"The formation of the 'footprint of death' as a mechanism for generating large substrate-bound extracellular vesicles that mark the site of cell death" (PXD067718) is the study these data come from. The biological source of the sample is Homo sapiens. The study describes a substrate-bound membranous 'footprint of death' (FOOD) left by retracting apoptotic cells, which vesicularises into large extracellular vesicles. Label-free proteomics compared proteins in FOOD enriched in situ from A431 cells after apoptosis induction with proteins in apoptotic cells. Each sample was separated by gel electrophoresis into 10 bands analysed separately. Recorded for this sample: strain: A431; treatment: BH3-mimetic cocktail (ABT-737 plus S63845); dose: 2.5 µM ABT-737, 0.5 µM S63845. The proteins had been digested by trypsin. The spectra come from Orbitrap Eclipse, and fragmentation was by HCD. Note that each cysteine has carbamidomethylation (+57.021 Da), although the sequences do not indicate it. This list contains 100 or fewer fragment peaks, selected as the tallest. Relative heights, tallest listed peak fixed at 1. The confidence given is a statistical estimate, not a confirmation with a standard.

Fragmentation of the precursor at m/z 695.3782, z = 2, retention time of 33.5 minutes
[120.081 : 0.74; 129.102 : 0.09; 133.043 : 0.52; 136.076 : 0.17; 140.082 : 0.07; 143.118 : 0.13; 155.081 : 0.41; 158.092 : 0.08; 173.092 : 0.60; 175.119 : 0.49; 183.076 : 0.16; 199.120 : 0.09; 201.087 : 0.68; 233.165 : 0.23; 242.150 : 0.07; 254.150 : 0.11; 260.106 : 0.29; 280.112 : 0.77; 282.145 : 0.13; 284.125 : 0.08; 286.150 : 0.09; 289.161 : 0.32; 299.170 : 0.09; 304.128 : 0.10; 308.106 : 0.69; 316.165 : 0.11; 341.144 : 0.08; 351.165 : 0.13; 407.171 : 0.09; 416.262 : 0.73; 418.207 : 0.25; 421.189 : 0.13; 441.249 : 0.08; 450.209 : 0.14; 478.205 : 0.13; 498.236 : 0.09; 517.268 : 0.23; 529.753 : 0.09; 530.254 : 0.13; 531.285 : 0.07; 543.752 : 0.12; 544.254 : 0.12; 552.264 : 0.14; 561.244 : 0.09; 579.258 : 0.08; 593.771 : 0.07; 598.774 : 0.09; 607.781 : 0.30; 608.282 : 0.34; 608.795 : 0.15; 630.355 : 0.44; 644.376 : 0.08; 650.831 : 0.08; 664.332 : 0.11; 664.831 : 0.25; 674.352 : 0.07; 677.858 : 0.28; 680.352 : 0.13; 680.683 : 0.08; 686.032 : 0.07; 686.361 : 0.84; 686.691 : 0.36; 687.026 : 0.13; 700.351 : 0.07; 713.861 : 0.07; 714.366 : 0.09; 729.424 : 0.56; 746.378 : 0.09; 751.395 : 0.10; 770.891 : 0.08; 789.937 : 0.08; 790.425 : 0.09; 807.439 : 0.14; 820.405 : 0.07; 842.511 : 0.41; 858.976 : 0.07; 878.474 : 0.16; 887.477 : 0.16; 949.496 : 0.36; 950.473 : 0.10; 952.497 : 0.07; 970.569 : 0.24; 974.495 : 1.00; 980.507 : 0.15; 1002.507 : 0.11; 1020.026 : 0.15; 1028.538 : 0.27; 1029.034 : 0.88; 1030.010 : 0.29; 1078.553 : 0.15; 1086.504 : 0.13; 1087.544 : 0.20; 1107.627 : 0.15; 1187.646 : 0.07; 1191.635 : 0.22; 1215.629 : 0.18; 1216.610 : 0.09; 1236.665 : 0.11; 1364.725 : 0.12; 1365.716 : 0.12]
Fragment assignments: 175.119 -> y1 | 416.262 -> y3 | 531.285 -> y4 | 644.376 -> y5 | 807.439 -> y6 | 878.474 -> y7 | 949.496 -> y8 | 1078.553 -> y9 | 1191.635 -> y10 | 199.120 -> b1 | 441.249 -> b3 | 746.378 -> b6 | 974.495 -> b8 | 1215.629 -> b10 | 158.092 -> y1-NH3 | 286.150 -> y2-NH3 | 790.425 -> y6-NH3 | 1187.646 -> a10 | 686.361 -> p-H2O++ | 136.076 -> Y immonium
ID: (+42.01)-RLEAAYLDLQR
Probability correct: 0.90
Competing matches: -
Modifications: acetylation on the N-terminus | Molecular formula: C61H100N18O19 | Theoretical neutral mass: 1388.7412 Da | Backbone bonds with an ion: 9 of 10 | Protein's organism: Homo sapiens | Order not fixed by the main ion series: L9-Q10